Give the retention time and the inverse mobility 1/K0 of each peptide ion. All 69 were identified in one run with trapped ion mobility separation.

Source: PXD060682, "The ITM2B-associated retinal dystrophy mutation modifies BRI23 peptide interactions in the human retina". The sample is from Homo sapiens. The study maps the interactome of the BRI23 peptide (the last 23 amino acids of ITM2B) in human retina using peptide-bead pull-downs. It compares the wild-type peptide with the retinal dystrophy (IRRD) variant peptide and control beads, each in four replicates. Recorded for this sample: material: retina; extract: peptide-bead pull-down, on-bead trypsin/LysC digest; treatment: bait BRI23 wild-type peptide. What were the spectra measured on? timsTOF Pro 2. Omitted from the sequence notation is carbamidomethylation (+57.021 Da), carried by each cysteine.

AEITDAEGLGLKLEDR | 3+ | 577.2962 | 30.0 min | 0.901
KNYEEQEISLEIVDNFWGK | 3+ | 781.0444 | 42.0 min | 1.035
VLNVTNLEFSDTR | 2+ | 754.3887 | 31.9 min | 1.041
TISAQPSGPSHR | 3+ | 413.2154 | 6.6 min | 0.750
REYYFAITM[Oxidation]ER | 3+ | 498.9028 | 24.6 min | 0.812
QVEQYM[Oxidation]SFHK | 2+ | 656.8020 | 10.9 min | 0.961
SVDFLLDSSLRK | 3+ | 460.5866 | 31.7 min | 0.769
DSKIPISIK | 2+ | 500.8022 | 20.0 min | 0.867
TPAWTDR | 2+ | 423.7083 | 12.1 min | 0.782
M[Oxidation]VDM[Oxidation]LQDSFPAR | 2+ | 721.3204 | 28.6 min | 0.991
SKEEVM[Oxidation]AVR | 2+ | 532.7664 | 5.8 min | 0.836
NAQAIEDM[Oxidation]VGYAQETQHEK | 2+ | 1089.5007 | 31.4 min | 1.211
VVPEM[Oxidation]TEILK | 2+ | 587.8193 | 32.0 min | 0.930
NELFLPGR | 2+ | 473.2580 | 25.9 min | 0.824
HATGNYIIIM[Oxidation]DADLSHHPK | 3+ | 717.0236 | 28.8 min | 0.996
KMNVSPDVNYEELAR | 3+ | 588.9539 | 24.5 min | 0.823
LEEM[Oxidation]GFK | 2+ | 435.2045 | 17.3 min | 0.768
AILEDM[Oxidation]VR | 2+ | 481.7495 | 25.4 min | 0.830
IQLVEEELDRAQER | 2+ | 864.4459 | 26.7 min | 1.145
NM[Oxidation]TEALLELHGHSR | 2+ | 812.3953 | 25.8 min | 1.114
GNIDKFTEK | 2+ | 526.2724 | 9.9 min | 0.855
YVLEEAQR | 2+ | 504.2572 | 13.6 min | 0.847
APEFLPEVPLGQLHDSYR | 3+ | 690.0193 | 36.7 min | 0.951
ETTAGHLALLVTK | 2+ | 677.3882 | 25.9 min | 1.002
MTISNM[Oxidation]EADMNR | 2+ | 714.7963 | 24.4 min | 0.978
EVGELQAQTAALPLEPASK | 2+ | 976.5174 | 30.7 min | 1.188
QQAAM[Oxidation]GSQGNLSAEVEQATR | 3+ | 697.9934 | 22.2 min | 0.977
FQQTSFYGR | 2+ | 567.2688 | 16.9 min | 0.895
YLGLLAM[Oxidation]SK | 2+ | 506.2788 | 32.7 min | 0.857
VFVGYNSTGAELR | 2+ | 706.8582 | 23.4 min | 1.008
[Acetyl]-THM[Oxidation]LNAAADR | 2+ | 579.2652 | 16.5 min | 0.905
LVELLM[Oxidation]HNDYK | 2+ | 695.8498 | 27.2 min | 1.018
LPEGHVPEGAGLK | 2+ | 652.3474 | 14.7 min | 0.974
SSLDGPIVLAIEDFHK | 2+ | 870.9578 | 42.1 min | 1.193
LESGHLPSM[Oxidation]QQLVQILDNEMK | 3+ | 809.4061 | 41.5 min | 0.980
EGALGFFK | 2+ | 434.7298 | 30.3 min | 0.764
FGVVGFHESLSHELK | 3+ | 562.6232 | 26.8 min | 0.870
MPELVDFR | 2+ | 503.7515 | 32.0 min | 0.840
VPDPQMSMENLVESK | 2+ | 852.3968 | 32.0 min | 1.127
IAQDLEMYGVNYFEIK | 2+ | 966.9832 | 39.4 min | 1.184
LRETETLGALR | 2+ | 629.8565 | 17.2 min | 0.956
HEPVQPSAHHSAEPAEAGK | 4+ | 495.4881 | 5.6 min | 0.833
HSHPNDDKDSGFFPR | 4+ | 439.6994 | 12.3 min | 0.808
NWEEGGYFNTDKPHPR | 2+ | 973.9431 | 19.0 min | 1.175
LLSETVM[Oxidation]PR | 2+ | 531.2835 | 14.7 min | 0.876
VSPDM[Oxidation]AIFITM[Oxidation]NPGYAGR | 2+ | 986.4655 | 37.8 min | 1.161
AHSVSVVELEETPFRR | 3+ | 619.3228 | 27.3 min | 0.927
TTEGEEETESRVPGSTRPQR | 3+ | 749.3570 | 8.7 min | 0.972
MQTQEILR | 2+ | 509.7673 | 15.8 min | 0.869
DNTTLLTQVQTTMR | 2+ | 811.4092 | 32.7 min | 1.084
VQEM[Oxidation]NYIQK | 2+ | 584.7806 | 14.9 min | 0.907
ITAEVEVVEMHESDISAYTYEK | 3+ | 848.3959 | 32.5 min | 1.053
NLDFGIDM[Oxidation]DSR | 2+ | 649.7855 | 32.1 min | 0.942
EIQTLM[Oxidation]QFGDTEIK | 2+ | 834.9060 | 34.9 min | 1.080
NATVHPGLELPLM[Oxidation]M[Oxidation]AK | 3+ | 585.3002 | 36.1 min | 0.820
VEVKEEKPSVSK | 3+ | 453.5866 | 6.9 min | 0.801
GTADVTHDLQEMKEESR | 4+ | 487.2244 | 21.0 min | 0.795
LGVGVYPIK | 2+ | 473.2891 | 25.7 min | 0.808
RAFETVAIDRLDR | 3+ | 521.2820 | 21.6 min | 0.834
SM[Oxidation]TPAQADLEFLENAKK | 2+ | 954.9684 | 31.9 min | 1.171
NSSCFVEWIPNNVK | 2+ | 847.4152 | 36.8 min | 1.089
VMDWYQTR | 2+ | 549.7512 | 22.5 min | 0.873
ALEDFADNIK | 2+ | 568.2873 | 25.9 min | 0.888
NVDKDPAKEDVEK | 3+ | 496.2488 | 5.9 min | 0.819
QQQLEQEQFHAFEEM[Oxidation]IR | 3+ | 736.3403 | 36.3 min | 0.952
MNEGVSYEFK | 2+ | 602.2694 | 19.7 min | 0.913
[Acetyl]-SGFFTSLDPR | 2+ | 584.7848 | 39.8 min | 0.916
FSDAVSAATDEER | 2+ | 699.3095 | 14.7 min | 0.984
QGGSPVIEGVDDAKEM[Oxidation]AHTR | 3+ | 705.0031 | 24.9 min | 0.982